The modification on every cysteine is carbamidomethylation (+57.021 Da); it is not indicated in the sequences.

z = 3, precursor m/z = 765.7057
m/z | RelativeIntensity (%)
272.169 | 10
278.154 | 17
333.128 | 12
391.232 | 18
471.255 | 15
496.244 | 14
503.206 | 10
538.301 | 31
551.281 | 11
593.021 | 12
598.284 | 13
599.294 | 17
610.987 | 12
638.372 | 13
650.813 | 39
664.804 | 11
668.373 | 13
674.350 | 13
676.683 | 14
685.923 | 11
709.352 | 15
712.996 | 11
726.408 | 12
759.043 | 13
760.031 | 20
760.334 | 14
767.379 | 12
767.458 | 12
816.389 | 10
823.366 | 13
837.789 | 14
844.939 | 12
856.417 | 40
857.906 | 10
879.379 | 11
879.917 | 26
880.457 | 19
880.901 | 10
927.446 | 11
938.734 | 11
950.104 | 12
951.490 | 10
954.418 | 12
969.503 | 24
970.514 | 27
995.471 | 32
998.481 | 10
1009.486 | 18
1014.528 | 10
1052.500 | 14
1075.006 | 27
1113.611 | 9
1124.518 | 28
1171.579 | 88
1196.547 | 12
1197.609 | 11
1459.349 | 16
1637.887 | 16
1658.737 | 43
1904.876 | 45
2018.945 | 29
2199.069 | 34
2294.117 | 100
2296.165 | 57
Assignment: FVHEK(hib)EIMAEDDQVFLMK, probability 0.85
Formula: C103H159N23O32S2
Precursor error: -0.4 ppm
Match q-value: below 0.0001
Protein: Cytoplasmic dynein 1 light intermediate chain 1 (Dync1li1, Q8R1Q8)
Neutral mass: 2294.095 Da
Assigned peaks: 278.15 y2 +MK; 391.23 y3 +L; 538.30 y4 +F; 880.46 y7 +DQV; 995.47 y8 +D; 1124.52 y9 +E; 598.28 y10++ +A; 856.42 b6; 969.50 b7 +I; 1171.58 b9 +MA; 650.81 b10++ +E; 1658.74 b13 +DDQ; 1904.88 b15 +VF; 1009.49 b16++ +L; 1075.01 b17++ +M; 951.49 b7-H2O; 760.03 prec-NH3+++; 970.51 b7 isotope

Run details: The analysed material came from Mus musculus. Sample details: material: kidney. Digestion: trypsin. For these measurements the instrument was timsTOF Pro. These are deconvoluted peaks, so an ion of higher charge, the precursor included, can appear at its 1+ m/z.